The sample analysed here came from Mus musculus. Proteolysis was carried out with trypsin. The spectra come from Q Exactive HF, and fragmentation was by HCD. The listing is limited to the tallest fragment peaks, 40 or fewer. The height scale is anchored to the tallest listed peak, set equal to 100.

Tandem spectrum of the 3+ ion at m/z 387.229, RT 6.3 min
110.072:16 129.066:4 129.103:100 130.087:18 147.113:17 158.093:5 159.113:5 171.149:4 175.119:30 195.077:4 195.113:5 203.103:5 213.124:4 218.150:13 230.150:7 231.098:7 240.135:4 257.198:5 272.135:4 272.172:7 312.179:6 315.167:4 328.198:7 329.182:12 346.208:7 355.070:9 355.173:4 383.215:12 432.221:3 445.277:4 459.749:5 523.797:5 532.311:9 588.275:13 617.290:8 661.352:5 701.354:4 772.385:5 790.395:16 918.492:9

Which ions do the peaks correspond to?
147.113 (y1 +K), 218.150 (y2 +A), 346.208 (y3 +Q), 445.277 (y4 +V), 532.311 (y5 +S), 661.352 (y6 +E), 790.395 (y7 +E), 918.492 (y8 +K), 459.749 (y8(2+)), 523.797 (y9(2+) +K), 129.103 (y1-H2O), 130.087 (y1-NH3), 328.198 (y3-H2O), 329.182 (y3-NH3), 772.385 (y7-H2O), 315.167 (int. SVQ)

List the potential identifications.
IKKEESVQAK
Posterior probability: 0.99

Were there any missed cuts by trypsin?
The enzyme failed to cut after K2 and K3, giving a count of 2.

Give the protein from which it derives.
La-related protein 7 (Larp7, Q05CL8), residues 222 to 231 (other genes whose proteins hold it: 1).

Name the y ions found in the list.
y1, y2, y3, y4, y5, y6, y7, y8 and y9.

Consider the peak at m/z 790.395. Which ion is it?
For m/z 790.395, the assignment is y7: the last 7 residues (EESVQAK), charge 1+.